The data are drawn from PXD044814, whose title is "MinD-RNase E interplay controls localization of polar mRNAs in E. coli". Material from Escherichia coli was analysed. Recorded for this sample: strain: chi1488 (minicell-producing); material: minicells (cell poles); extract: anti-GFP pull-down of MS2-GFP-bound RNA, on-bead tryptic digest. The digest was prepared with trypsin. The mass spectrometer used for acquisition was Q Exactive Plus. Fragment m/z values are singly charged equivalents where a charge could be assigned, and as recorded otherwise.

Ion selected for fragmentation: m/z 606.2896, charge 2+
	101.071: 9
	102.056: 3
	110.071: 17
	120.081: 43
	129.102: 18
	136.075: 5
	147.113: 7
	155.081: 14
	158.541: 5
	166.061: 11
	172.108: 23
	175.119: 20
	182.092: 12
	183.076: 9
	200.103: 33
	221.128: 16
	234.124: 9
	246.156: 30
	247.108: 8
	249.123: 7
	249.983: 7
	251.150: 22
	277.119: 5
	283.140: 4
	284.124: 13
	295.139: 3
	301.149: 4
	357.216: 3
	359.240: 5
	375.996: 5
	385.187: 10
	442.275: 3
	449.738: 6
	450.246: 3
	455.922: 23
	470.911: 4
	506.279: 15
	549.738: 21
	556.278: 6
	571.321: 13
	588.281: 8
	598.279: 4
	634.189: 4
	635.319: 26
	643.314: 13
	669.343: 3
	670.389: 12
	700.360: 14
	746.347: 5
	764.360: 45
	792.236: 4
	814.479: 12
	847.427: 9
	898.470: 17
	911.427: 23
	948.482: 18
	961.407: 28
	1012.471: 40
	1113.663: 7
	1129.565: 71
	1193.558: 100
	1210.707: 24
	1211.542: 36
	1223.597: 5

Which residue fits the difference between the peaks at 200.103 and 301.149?
Spacing 101.046 -> threonine (T), residue mass 101.048.

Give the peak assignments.
175.119 y1+ +R
246.156 y2+ +A
359.240 y3+ +I
506.279 y4+ +M(ox)
635.319 y5+ +E
764.360 y6+ +E
911.427 y7+ +F
1012.471 y8+ +T
200.103 b2+ +QA
301.149 b3+ +T
442.275 y4-CH4SO+
571.321 y5-CH4SO+
700.360 y6-CH4SO+
746.347 y6-H2O+
847.427 y7-CH4SO+
948.482 y8-CH4SO+
182.092 b2-H2O+
183.076 b2-NH3+
283.140 b3-H2O+
284.124 b3-NH3+
101.071 a1+
172.108 a2+
102.056 imm E
120.081 imm F

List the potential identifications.
QATFEEM(ox)IAR
Confidence: 99%
Not ruled out: none

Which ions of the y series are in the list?
y1, y2, y3, y4, y5, y6, y7 and y8.

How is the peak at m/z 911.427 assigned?
The ion y7+ accounts for m/z 911.427: the last 7 residues (FEEMIAR), charge 1+.